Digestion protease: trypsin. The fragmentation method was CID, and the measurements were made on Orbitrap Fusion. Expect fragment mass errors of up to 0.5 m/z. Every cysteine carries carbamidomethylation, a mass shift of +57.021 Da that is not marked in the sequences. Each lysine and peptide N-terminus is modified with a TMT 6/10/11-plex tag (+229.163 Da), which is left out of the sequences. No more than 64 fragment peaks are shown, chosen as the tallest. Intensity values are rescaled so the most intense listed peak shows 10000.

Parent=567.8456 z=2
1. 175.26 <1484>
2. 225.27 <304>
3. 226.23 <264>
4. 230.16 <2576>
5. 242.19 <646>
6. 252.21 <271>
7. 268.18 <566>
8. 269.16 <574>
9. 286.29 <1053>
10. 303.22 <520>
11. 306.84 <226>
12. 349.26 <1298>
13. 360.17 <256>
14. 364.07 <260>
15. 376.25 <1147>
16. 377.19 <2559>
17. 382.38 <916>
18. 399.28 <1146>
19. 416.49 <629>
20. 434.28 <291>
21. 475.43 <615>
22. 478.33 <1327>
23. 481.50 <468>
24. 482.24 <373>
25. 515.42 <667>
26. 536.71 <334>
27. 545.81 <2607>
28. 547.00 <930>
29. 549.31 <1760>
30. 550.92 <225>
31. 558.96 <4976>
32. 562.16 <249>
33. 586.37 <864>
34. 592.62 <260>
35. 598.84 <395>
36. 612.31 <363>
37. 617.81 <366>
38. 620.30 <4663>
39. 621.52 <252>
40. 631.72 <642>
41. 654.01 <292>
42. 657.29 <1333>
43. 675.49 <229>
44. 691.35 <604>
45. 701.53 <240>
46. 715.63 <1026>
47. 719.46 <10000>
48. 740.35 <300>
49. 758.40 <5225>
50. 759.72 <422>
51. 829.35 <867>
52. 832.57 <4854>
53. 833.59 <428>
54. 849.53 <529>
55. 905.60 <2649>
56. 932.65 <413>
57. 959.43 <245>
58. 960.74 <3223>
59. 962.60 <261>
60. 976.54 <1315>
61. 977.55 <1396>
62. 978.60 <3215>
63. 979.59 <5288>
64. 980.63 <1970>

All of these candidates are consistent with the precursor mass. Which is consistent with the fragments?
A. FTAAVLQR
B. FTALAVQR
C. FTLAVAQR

FTAAVLQR, candidate A. The matched b and y ions number 14 for A, 10 for B and 8 for C.

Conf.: 99%
Peak annotations: 175.26: y1; 303.22: y2; 515.42: y4; 586.37: y5; 657.29: y6; 758.40: y7; 377.19: b1; 478.33: b2; 549.31: b3; 620.30: b4; 719.46: b5; 832.57: b6; 960.74: b7; 286.29: y2-NH3; 399.28: y3-NH3; 740.35: y7-H2O; 701.53: b5-H2O; 349.26: a1; 558.96: prec-H2O++; 833.59: b6 isotope